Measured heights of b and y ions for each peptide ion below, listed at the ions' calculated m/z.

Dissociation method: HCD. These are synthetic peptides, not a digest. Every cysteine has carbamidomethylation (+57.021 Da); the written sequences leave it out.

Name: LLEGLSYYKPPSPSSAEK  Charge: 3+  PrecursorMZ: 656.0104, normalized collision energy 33
147.1128 -- 6 [y1]
227.1754 -- 20 [b2]
276.1554 -- 2 [y2]
309.6583 -- 1 [y6^2+]
347.1925 -- 2 [y3]
353.1743 -- 1 [y7^2+]
356.2180 -- 1 [b3]
401.7007 -- 2 [y8^2+]
413.2395 -- 4 [b4]
434.2245 -- 2 [y4]
450.2271 -- 15 [y9^2+]
514.2745 -- 3 [y10^2+]
521.2566 -- 1 [y5]
595.8062 -- 1 [y11^2+]
618.3093 -- 11 [y6]
677.3379 -- 2 [y12^2+]
705.3414 -- 5 [y7]
720.8539 -- 7 [y13^2+]
777.3959 -- 2 [y14^2+]
802.3941 -- 12 [y8]
805.9067 -- 11 [y15^2+]
870.4280 -- 14 [y16^2+]
899.4469 -- 100 [y9]
910.4593 -- 1 [b17^2+]
926.9700 -- 4 [y17^2+]
1027.5419 -- 14 [y10]
1190.6052 -- 8 [y11]
1353.6685 -- 3 [y12]
1440.7006 -- 3 [y13]
1553.7845 -- 1 [y14]

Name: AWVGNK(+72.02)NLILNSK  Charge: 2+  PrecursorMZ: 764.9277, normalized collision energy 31
147.1128 -- 21 [y1]
234.1448 -- 16 [y2]
258.1237 -- 100 [b2]
348.1878 -- 20 [y3]
414.2136 -- 11 [b4]
461.2718 -- 42 [y4]
478.2534 -- 2 [b8^2+]
528.2565 -- 5 [b5]
558.3246 -- 1 [y9^2+]
574.3559 -- 21 [y5]
636.3695 -- 3 [y11^2+]
687.4399 -- 7 [y6]
728.3726 -- 6 [b6]
729.4092 -- 4 [y12^2+]
801.4828 -- 8 [y7]
955.4996 -- 6 [b8]
1001.5990 -- 7 [y8]
1068.5836 -- 1 [b9]
1115.6418 -- 3 [y9]
1172.6633 -- 47 [y10]
1181.6677 -- 1 [b10]
1271.7318 -- 12 [y11]
1457.8110 -- 1 [y12]

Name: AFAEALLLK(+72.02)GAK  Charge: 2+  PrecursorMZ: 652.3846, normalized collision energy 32
147.1128 -- 97 [y1]
218.1499 -- 12 [y2]
219.1128 -- 100 [b2]
275.1714 -- 33 [y3]
290.1499 -- 33 [b3]
419.1925 -- 17 [b4]
475.2875 -- 43 [y4]
490.2296 -- 10 [b5]
543.8134 -- 2 [b10^2+]
579.3319 -- 3 [b11^2+]
603.3137 -- 19 [b6]
701.4556 -- 32 [y6]
814.5397 -- 33 [y7]
885.5768 -- 25 [y8]
1014.6194 -- 31 [y9]
1085.6565 -- 16 [y10]

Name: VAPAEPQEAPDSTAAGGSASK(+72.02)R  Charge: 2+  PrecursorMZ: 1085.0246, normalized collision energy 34
171.1128 -- 3 [b2]
175.1190 -- 8 [y1]
268.1656 -- 4 [b3]
339.2027 -- 6 [b4]
375.2350 -- 2 [y2]
462.2671 -- 4 [y3]
468.2453 -- 7 [b5]
638.8101 -- 4 [y13^2+]
677.3577 -- 6 [y6]
734.3792 -- 11 [y7]
805.4163 -- 12 [y8]
822.3992 -- 2 [b8]
851.4056 -- 20 [y17^2+]
876.4534 -- 9 [y9]
893.4363 -- 3 [b9]
977.5010 -- 8 [y10]
999.9718 -- 6 [y20^2+]
1064.5331 -- 27 [y11]
1179.5601 -- 3 [y12]
1276.6128 -- 100 [y13]
1293.5957 -- 2 [b13]
1347.6499 -- 31 [y14]
1476.6925 -- 19 [y15]
1604.7511 -- 5 [y16]
1701.8038 -- 41 [y17]
1830.8464 -- 2 [y18]